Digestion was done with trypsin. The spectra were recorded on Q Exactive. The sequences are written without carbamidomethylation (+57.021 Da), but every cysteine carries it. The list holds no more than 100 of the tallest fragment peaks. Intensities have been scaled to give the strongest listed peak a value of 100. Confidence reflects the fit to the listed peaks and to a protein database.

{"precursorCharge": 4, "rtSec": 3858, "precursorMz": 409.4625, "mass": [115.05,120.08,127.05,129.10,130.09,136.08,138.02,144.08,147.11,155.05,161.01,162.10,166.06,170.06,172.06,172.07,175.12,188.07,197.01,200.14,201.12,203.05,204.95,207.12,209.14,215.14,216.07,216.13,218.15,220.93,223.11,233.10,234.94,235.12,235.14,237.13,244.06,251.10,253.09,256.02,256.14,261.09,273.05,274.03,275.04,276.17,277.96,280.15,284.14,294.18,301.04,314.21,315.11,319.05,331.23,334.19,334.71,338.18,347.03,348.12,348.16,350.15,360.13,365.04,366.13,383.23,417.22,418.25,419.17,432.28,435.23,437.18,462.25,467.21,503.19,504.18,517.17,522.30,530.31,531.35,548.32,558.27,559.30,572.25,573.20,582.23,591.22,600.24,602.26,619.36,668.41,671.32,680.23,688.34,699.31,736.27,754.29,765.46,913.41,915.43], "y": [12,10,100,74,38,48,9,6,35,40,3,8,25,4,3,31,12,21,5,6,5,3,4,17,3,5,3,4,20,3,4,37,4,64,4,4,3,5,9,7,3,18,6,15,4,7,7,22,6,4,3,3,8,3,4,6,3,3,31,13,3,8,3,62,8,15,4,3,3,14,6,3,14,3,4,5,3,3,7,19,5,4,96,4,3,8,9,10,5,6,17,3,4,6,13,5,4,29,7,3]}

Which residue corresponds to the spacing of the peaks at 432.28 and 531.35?
Measured gap 99.07 versus residue mass 99.07: a match to valine (V).

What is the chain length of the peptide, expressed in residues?
Residue count: 15.

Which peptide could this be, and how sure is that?
GNPHDSYVPHVTIAK
Reliability: confident, 99%
Competing matches: none close

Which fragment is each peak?
mz,ion
129.10,y1-H2O
136.08,imm(Y)
155.05,b2-NH3
130.09,y1-NH3
147.11,y1
172.07,b2
765.46,y7
218.15,y2
531.35,y5
668.41,y6
383.23,y7^2+
432.28,y4
699.31,PHDSYV internal
348.12,DSY-H2O internal
600.24,PHDSY internal
591.22,b6-NH3
350.15,PHD internal
366.13,DSY internal
144.08,a2
435.23,PHVT internal
334.19,VPH internal
619.36,PHVTIA internal
200.14,y2-H2O
504.18,b5-NH3
548.32,PHVTI internal
201.12,y2-NH3
503.19,HDSY internal
331.23,y3
334.71,y6^2+
437.18,PHDS internal
314.21,y3-NH3
338.18,HVT internal

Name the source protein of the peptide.
A-kinase anchor protein 7-like phosphoesterase domain-containing protein (LtaPh_3207000, A0A640KNW8, Leishmania tarentolae), residues 211 to 225 (other genes whose proteins hold it: 3).